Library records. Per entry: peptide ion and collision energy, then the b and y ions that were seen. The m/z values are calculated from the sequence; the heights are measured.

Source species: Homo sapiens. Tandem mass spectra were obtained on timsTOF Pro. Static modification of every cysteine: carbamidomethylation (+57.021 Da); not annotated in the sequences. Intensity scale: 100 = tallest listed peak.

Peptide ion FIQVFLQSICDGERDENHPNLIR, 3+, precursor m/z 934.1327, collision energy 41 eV
261.16 : 49 (b2)
389.22 : 29 (b3)
488.29 : 41 (b4)
612.38 : 19 (y5)
632.33 : 27 (y10++)
635.36 : 53 (b5)
725.36 : 63 (y12++)
748.44 : 24 (b6)
749.44 : 21 (y6)
782.88 : 23 (y13++)
847.42 : 60 (b14++)
862.89 : 29 (y14++)
863.48 : 13 (y7)
876.50 : 19 (b7)
919.43 : 6 (y15++)
962.95 : 53 (y16++)
963.53 : 17 (b8)
992.53 : 22 (y8)
1026.98 : 49 (y17++)
1083.52 : 77 (y18++)
1095.01 : 24 (b18++)
1157.06 : 100 (y19++)
1206.59 : 65 (y20++)
1270.62 : 27 (y21++)
1313.64 : 29 (b22++)
1327.16 : 26 (y22++)

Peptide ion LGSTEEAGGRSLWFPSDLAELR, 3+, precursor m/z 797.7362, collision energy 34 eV
488.28 : 89 (y4)
601.37 : 65 (y5)
617.32 : 49 (y10++)
716.39 : 81 (y6)
895.92 : 67 (b17++)
952.46 : 100 (b18++)
952.49 : 67 (y17++)
1052.50 : 28 (b20++)
1109.04 : 75 (b21++)

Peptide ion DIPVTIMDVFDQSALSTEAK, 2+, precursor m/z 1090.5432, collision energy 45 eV
326.17 : 66 (b3)
347.19 : 68 (y3)
425.24 : 60 (b4)
448.24 : 70 (y4)
526.29 : 100 (b5)
535.27 : 52 (y5)
639.37 : 52 (b6)
648.36 : 27 (y6)
770.41 : 43 (b7)
806.43 : 41 (y8)
934.48 : 44 (y9)
984.51 : 30 (b9)
1049.51 : 58 (y10)
1131.58 : 25 (b10)
1196.58 : 78 (y11)
1295.65 : 48 (y12)
1410.67 : 48 (y13)
1654.80 : 62 (y15)

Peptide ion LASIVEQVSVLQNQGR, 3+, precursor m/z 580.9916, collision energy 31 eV
358.20 : 100 (y6++)
360.20 : 49 (y3)
385.24 : 43 (b4)
474.24 : 62 (y4)
484.31 : 42 (b5)
602.30 : 81 (y5)
613.36 : 31 (b6)
715.38 : 63 (y6)
741.41 : 51 (b7)
814.44 : 46 (y15++)
814.45 : 38 (y7)
840.48 : 26 (b8)
901.48 : 32 (y8)
927.51 : 20 (b9)
1000.55 : 32 (y9)
1128.61 : 24 (y10)
1257.65 : 28 (y11)

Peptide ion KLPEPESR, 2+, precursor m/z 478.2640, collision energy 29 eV
262.15 : 50 (y2)
488.25 : 97 (y4)
617.29 : 56 (y5)
714.34 : 100 (y6)
827.43 : 73 (y7)

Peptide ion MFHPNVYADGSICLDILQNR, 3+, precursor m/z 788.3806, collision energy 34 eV
289.16 : 67 (y2)
417.22 : 47 (y3)
516.27 : 96 (y8++)
530.30 : 100 (y4)
610.26 : 56 (b11++)
643.39 : 42 (y5)
644.84 : 26 (y11++)
726.34 : 79 (b6)
746.82 : 56 (b13++)
758.42 : 98 (y6)
860.88 : 79 (b15++)
871.50 : 16 (y7)
889.40 : 23 (b7)
960.44 : 25 (b8)
1031.53 : 37 (y8)
1075.47 : 28 (b9)
1144.61 : 32 (y9)
1219.52 : 56 (b11)
1231.65 : 51 (y10)
1332.60 : 37 (b12)